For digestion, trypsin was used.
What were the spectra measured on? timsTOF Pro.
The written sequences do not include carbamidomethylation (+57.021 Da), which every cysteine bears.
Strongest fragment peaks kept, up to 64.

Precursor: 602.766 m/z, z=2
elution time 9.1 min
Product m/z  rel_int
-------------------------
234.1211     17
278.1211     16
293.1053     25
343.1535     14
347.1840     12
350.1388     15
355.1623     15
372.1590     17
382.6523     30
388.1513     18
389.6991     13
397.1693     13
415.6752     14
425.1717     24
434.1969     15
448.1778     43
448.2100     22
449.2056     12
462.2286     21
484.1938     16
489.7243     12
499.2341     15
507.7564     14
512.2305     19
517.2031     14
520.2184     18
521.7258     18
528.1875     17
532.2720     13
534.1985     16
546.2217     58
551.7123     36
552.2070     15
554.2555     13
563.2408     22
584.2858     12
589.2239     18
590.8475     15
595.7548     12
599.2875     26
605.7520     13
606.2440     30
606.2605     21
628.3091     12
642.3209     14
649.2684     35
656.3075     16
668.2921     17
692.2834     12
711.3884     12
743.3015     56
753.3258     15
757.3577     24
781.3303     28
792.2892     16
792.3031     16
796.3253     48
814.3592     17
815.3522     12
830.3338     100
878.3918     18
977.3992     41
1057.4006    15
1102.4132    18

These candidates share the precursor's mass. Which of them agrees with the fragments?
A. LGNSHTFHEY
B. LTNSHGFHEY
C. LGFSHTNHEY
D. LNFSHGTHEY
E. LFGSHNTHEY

D fits best.

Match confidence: confident, 99%
Annotation: 448.1778 = y3, 606.2440 = y5, 743.3015 = y6, 372.1590 = y6++, 830.3338 = y7, 415.6752 = y7++, 977.3992 = y8, 546.2217 = y9++, 462.2286 = b4, 599.2875 = b5, 656.3075 = b6, 757.3577 = b7, 512.2305 = b9++, 628.3091 = a6, 425.1717 = GTHE internal